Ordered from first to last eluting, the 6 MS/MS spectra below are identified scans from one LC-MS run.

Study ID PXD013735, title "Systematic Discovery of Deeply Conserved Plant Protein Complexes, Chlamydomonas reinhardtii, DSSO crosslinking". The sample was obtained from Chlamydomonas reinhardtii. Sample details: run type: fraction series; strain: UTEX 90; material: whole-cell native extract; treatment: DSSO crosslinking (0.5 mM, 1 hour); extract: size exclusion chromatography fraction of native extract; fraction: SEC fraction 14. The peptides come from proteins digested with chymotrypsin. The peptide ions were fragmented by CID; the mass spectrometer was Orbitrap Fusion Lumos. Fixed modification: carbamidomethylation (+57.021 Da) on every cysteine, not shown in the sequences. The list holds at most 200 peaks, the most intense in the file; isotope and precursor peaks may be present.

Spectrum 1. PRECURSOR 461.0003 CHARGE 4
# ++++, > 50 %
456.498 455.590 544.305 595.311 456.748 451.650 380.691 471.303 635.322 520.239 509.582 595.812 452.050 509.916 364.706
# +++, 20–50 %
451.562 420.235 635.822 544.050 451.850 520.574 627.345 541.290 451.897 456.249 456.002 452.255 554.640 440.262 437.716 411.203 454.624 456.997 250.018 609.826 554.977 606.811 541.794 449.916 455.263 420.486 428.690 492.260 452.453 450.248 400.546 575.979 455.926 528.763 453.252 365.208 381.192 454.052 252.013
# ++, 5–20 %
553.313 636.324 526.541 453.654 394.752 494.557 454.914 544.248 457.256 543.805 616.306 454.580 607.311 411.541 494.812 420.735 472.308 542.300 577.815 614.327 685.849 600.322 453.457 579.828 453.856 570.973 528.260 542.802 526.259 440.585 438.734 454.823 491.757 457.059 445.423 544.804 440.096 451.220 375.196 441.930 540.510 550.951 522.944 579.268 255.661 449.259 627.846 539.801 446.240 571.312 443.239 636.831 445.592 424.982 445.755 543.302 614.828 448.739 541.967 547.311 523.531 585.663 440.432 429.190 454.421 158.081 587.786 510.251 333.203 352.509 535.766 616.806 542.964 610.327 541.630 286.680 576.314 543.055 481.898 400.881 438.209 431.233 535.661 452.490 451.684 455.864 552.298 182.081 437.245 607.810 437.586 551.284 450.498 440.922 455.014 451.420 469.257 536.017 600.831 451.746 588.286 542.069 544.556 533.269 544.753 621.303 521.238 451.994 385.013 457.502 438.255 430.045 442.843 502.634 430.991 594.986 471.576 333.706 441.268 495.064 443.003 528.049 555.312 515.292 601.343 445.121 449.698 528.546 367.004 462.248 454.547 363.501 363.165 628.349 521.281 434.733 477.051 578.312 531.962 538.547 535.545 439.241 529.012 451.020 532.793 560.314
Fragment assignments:
y1 +Y 182.081
y8²⁺ 491.757
y9²⁺ +V 541.290
y10²⁺ +M 606.811
y11²⁺ +G 635.322
y12²⁺ +T 685.849
b4 471.303
b5²⁺ +T 286.680
y4-H2O 492.260
y5-NH3 621.303
parent-H2O⁴⁺ 456.498
parent-NH3⁴⁺ 456.748
parent³⁺ 614.327
parent-NH3⁴⁺ M+1 456.997
b4 M+1 472.308
y9²⁺ M+1 541.794
y9²⁺ M+2 542.300
y9²⁺ M+3 542.802
y10²⁺ M+1 607.311
y10²⁺ M+2 607.810
y11²⁺ M+1 635.822
y11²⁺ M+2 636.324
y11²⁺ M+3 636.831
What it could be: {"RVSKTGMVSRTQTRAY": "probable"}
PTMs: none; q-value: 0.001; Source protein: Uncharacterized protein (CHLRE_06g264700v5, A8HWY0); Location: 233-248; Protein's organism: Chlamydomonas reinhardtii

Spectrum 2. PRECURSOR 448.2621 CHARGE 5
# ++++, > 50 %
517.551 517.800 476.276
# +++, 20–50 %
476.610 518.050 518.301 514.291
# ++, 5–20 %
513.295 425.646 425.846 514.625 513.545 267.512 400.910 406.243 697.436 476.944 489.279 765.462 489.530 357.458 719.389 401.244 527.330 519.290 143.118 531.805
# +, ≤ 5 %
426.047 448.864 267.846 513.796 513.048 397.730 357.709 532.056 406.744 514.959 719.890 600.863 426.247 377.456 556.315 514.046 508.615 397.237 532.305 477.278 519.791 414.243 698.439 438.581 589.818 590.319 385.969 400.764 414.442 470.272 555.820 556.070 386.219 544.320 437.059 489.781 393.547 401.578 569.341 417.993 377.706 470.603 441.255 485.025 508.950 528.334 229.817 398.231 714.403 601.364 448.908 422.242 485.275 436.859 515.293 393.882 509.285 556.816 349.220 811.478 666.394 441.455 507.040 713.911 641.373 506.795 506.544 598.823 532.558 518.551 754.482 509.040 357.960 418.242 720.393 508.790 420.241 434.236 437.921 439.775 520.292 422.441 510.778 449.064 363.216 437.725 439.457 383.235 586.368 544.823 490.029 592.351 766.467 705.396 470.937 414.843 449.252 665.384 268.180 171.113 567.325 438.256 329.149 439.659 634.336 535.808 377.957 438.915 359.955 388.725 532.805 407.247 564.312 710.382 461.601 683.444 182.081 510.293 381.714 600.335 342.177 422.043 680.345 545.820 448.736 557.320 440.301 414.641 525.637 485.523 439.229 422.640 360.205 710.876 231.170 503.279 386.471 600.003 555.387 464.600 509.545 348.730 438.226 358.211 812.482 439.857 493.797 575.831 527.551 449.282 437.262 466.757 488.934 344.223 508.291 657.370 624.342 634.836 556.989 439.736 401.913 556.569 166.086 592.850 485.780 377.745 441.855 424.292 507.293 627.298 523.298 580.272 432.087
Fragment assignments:
y2 +VL 231.170
y6²⁺ 400.764
y6³⁺ 267.512
y8²⁺ +GE 493.797
y9²⁺ +T 544.320
y9³⁺ 363.216
y10²⁺ +L 600.863
y10³⁺ 400.910
y11²⁺ +E 665.384
y12²⁺ +P 713.911
y12³⁺ 476.276
y13³⁺ +N 514.291
y14³⁺ +K 556.989
y15³⁺ +E 600.003
y17⁵⁺ +LR 414.243
y18⁵⁺ +I 436.859
b2 +GI 171.113
b4 +LR 440.301
b5 +E 569.341
b6 +K 697.436
b6²⁺ 349.220
b7 +N 811.478
b7²⁺ 406.243
b9²⁺ +PE 519.290
b10²⁺ +L 575.831
b13²⁺ +TGE 719.389
y9-NH3²⁺ 535.808
y10-NH3²⁺ 592.351
y12-NH3²⁺ 705.396
b7-H2O²⁺ 397.237
b7-NH3²⁺ 397.730
b9-NH3²⁺ 510.778
b10-NH3²⁺ 567.325
b13-H2O²⁺ 710.382
a2 143.118
int. LREK 527.330
int. PELTGE 627.298
y6³⁺ M+1 267.846
y6³⁺ M+2 268.180
b7-NH3²⁺ M+1 398.231
y10³⁺ M+1 401.244
y10³⁺ M+2 401.578
y10³⁺ M+3 401.913
b7²⁺ M+1 406.744
b7²⁺ M+2 407.247
y17⁵⁺ M+1 414.442
y17⁵⁺ M+2 414.641
y17⁵⁺ M+3 414.843
y18⁵⁺ M+1 437.059
y18⁵⁺ M+2 437.262
y12³⁺ M+1 476.610
y12³⁺ M+2 476.944
y12³⁺ M+3 477.278
y13³⁺ M+1 514.625
y13³⁺ M+2 514.959
y13³⁺ M+3 515.293
b9²⁺ M+1 519.791
b9²⁺ M+2 520.292
int. LREK M+1 528.334
y9²⁺ M+1 544.823
y14³⁺ M+1 557.320
y10-NH3²⁺ M+1 592.850
y15³⁺ M+1 600.335
y10²⁺ M+1 601.364
b6 M+1 698.439
b13²⁺ M+1 719.890
b13²⁺ M+2 720.393
b7 M+1 812.482
What it could be: {"GILREKNPELTGERRRTVL": "probable"}
PTMs: none; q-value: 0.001; Source protein: Eukaryotic translation initiation factor 2 subunit beta (CHLRE_12g531550v5, A0A2K3D4U8); Location: 130-148; Protein's organism: Chlamydomonas reinhardtii

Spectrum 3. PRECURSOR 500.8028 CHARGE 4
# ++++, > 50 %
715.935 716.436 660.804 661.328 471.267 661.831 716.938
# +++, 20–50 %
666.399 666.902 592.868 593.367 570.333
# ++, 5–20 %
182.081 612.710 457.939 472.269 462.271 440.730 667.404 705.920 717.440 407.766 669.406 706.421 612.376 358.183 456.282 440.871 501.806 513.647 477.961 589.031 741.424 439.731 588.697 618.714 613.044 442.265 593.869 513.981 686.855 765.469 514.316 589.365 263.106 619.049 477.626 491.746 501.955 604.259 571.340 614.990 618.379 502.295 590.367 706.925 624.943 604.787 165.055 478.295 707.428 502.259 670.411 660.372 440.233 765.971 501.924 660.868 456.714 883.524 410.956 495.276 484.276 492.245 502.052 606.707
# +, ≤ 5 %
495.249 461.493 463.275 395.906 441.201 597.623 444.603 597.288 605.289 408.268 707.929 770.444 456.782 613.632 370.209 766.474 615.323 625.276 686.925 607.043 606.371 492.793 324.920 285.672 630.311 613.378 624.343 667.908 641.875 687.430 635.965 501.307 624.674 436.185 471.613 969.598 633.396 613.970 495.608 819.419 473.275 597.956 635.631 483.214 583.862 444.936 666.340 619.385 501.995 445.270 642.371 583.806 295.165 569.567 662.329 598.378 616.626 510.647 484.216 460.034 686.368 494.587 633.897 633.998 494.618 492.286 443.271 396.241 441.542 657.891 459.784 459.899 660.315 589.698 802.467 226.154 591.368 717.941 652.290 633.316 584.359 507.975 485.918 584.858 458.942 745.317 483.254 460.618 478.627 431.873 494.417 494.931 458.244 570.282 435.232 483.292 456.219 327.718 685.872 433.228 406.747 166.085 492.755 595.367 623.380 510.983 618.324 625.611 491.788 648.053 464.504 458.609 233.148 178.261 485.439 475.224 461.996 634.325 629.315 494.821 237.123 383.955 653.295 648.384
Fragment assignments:
y1 +F 166.085
y2 +A 237.123
y4 +PK 462.271
y10²⁺ 592.868
y11²⁺ +F 666.399
y11³⁺ 444.603
y12²⁺ +V 715.935
y12³⁺ 477.626
y13²⁺ +V 765.469
y13³⁺ 510.647
b3 +RSN 358.183
b4 +L 471.267
b5 +V 570.333
b5²⁺ 285.672
b6 +V 669.406
b11²⁺ 641.875
b12²⁺ +K 705.920
b13³⁺ +K 513.647
b15³⁺ +PK 588.697
b16³⁺ +A 612.376
y11-NH3²⁺ 657.891
a4 443.271
parent³⁺ 667.404
int. PRNVK 595.367
y11³⁺ M+1 444.936
y11³⁺ M+2 445.270
y4 M+1 463.275
b4 M+1 472.269
b4 M+2 473.275
y12³⁺ M+1 477.961
y12³⁺ M+2 478.295
y12³⁺ M+3 478.627
y13³⁺ M+1 510.983
b13³⁺ M+1 513.981
b13³⁺ M+2 514.316
b5 M+1 571.340
b15³⁺ M+1 589.031
b15³⁺ M+2 589.365
b15³⁺ M+3 589.698
y10²⁺ M+1 593.367
y10²⁺ M+2 593.869
b16³⁺ M+1 612.710
b16³⁺ M+2 613.044
b16³⁺ M+3 613.378
b11²⁺ M+1 642.371
y11²⁺ M+1 666.902
b6 M+1 670.411
b12²⁺ M+1 706.421
b12²⁺ M+2 706.925
b12²⁺ M+3 707.428
y12²⁺ M+1 716.436
y12²⁺ M+2 716.938
y12²⁺ M+3 717.440
y13²⁺ M+1 765.971
y13²⁺ M+2 766.474
What it could be: {"RSNLVVFPRNVKKPKAF": "confident"}
PTMs: none; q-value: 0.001; Source protein: 60S ribosomal protein L13 (CHLRE_14g630100v5, A8IUV7); Location: 120-136; Protein's organism: Chlamydomonas reinhardtii

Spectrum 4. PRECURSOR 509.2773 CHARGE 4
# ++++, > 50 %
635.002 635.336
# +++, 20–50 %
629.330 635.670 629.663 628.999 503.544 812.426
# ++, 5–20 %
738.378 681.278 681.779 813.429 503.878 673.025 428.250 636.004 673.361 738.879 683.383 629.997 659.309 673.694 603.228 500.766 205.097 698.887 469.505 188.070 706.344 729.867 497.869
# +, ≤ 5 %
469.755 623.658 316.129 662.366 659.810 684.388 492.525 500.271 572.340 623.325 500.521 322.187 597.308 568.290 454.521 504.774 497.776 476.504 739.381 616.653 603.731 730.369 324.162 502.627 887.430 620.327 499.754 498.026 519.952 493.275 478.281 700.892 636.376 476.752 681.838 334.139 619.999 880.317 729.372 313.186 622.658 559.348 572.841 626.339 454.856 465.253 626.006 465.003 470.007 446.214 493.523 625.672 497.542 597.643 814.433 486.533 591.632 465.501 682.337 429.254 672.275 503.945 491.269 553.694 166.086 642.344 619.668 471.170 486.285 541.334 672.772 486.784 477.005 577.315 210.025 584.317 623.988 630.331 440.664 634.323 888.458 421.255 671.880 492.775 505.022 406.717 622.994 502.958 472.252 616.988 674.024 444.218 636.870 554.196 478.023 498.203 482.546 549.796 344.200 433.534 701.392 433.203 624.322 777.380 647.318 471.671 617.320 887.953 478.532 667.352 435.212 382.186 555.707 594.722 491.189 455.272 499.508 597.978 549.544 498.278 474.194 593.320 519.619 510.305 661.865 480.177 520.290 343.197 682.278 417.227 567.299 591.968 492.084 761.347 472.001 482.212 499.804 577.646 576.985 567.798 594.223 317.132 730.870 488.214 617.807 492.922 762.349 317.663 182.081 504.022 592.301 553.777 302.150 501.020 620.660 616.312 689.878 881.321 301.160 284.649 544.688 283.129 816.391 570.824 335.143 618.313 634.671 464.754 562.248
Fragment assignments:
y5 559.348
y10²⁺ 572.340
y11²⁺ +Q 636.376
y12²⁺ +E 700.892
y15³⁺ +YVD 593.320
b5 634.323
b5²⁺ 317.663
b6²⁺ +E 382.186
b7²⁺ +Q 446.214
b9²⁺ +SK 553.777
b10²⁺ +Q 617.807
b11²⁺ +Q 681.838
b12²⁺ +I 738.378
b15³⁺ +KDA 597.308
b16³⁺ +L 635.002
y5-H2O 541.334
b5-H2O 616.312
b12-H2O²⁺ 729.372
b12-NH3²⁺ 729.867
parent-H2O⁴⁺ 504.774
parent-NH3⁴⁺ 505.022
int. IKDA 428.250
int. QSKQ 472.252
int. IKDA M+1 429.254
y10²⁺ M+1 572.841
b15³⁺ M+1 597.643
b15³⁺ M+2 597.978
b10²⁺ M+1 618.313
b16³⁺ M+1 635.336
b16³⁺ M+2 635.670
b16³⁺ M+3 636.004
b11²⁺ M+1 682.337
y12²⁺ M+1 701.392
b12-NH3²⁺ M+1 730.369
b12-NH3²⁺ M+2 730.870
b12²⁺ M+1 738.879
b12²⁺ M+2 739.381
What it could be: {"QKYVDEQSKQQIKDALL": "probable"}
PTMs: none; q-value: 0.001; Source protein: Small ribosomal subunit protein uS9c (CHLRE_13g573351v5, A8HSU7); Location: 93-109; Protein's organism: Chlamydomonas reinhardtii

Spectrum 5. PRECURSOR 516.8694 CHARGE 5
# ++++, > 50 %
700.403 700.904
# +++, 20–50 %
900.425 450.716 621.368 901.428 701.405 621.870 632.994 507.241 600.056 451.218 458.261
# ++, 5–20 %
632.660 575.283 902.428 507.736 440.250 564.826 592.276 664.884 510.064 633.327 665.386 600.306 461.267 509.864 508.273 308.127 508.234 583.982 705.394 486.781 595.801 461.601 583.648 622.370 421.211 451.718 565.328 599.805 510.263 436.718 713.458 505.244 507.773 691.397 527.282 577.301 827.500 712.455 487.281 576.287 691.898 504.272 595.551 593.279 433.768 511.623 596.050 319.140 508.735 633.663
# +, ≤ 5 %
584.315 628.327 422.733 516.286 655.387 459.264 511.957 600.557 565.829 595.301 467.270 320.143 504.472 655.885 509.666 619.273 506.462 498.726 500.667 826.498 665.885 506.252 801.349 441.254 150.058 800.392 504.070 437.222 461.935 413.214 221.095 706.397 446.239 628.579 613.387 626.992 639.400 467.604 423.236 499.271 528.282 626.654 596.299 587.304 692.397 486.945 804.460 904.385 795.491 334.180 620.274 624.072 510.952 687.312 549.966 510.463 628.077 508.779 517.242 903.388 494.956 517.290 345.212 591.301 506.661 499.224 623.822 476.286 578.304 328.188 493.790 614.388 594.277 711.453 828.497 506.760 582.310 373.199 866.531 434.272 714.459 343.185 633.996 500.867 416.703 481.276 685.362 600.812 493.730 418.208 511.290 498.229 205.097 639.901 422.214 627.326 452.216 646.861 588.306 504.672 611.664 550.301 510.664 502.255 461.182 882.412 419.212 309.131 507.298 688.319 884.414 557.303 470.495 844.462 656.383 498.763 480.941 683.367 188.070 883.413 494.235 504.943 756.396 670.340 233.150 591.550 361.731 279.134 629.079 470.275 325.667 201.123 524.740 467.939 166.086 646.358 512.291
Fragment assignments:
y1 +F 166.086
y9²⁺ 582.310
y10²⁺ +K 646.358
y12³⁺ +IQ 511.623
y13³⁺ +D 549.966
y14³⁺ +T 583.648
y15³⁺ +M(ox) 632.660
b4 470.275
b5 +S 557.303
b6 +Q 685.362
b6²⁺ 343.185
b7²⁺ +M(ox) 416.703
b9²⁺ +TD 524.740
b6-H2O²⁺ 334.180
parent-CH4SO⁵⁺ 504.070
parent-CH4SO⁵⁺ M+1 504.272
parent-CH4SO⁵⁺ M+2 504.472
parent-CH4SO⁵⁺ M+3 504.672
y12³⁺ M+1 511.957
y12³⁺ M+2 512.291
y13³⁺ M+1 550.301
y14³⁺ M+1 583.982
y14³⁺ M+2 584.315
y15³⁺ M+1 632.994
y15³⁺ M+2 633.327
y15³⁺ M+3 633.663
y10²⁺ M+1 646.861
What it could be: {"ALRESQM(ox)TDIQKQIREDVTRF": "probable"}
PTMs: oxidation on M7; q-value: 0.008; Source protein: Thylakoid membrane protein (CHLRE_16g665250v5, A8JF87); Location: 136-156; Protein's organism: Chlamydomonas reinhardtii

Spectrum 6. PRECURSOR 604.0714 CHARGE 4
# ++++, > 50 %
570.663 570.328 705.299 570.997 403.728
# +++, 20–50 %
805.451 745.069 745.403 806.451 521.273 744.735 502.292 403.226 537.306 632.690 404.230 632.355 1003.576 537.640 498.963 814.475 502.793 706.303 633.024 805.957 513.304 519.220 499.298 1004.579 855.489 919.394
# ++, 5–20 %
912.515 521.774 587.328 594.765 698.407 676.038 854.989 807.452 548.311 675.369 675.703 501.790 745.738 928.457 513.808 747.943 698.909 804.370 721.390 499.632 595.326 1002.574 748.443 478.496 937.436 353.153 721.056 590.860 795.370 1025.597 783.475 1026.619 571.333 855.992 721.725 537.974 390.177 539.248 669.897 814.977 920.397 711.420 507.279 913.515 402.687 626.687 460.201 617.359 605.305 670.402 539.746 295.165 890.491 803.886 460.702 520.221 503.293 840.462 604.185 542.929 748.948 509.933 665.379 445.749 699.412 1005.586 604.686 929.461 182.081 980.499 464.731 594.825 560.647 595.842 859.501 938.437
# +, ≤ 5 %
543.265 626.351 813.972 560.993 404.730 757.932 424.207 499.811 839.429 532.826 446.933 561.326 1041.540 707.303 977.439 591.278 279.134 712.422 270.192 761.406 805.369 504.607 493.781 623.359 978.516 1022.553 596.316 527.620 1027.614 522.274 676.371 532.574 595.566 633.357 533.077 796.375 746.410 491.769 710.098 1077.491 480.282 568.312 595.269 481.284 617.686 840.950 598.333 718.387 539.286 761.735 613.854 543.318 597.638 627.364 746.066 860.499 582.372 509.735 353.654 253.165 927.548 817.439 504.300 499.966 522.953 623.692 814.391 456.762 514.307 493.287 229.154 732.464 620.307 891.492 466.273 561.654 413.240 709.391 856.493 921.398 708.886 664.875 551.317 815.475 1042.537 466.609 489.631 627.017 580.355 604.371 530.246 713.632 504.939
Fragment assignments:
y1 +Y 182.081
y3 +HA 390.177
y4 +E 519.220
y5 +W 705.299
y5²⁺ 353.153
y6 +V 804.370
y6²⁺ 402.687
y7 +D 919.394
y7²⁺ 460.201
y8²⁺ +V 509.735
b12²⁺ 669.897
b12³⁺ 446.933
b13²⁺ +G 698.407
b14²⁺ +V 747.943
b14³⁺ 498.963
b15²⁺ +D 805.451
b15³⁺ 537.306
b16²⁺ +V 854.989
b16³⁺ 570.328
b17³⁺ +W 632.355
b18³⁺ +E 675.369
b19³⁺ +H 721.056
b20³⁺ +A 744.735
b5-NH3 530.246
y5²⁺ M+1 353.654
y7²⁺ M+1 460.702
b14³⁺ M+1 499.298
b14³⁺ M+2 499.632
b14³⁺ M+3 499.966
y4 M+1 520.221
b15³⁺ M+1 537.640
b15³⁺ M+2 537.974
b16³⁺ M+1 570.663
b16³⁺ M+2 570.997
b16³⁺ M+3 571.333
b17³⁺ M+1 632.690
b17³⁺ M+2 633.024
b17³⁺ M+3 633.357
b12²⁺ M+1 670.402
b18³⁺ M+1 675.703
b18³⁺ M+2 676.038
b18³⁺ M+3 676.371
b13²⁺ M+1 698.909
b13²⁺ M+2 699.412
y5 M+1 706.303
y5 M+2 707.303
b19³⁺ M+1 721.390
b19³⁺ M+2 721.725
b20³⁺ M+1 745.069
b20³⁺ M+2 745.403
b20³⁺ M+3 745.738
b14²⁺ M+1 748.443
b14²⁺ M+2 748.948
y6 M+1 805.369
b15²⁺ M+1 805.957
b16²⁺ M+1 855.489
b16²⁺ M+2 855.992
b16²⁺ M+3 856.493
y7 M+1 920.397
y7 M+2 921.398
What it could be: {"TTDKTRRGVPILGVDVWEHAY": "probable"}
PTMs: none; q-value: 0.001; Source protein: superoxide dismutase (MSD3, A8J3M8); Location: 226-246; Protein's organism: Chlamydomonas reinhardtii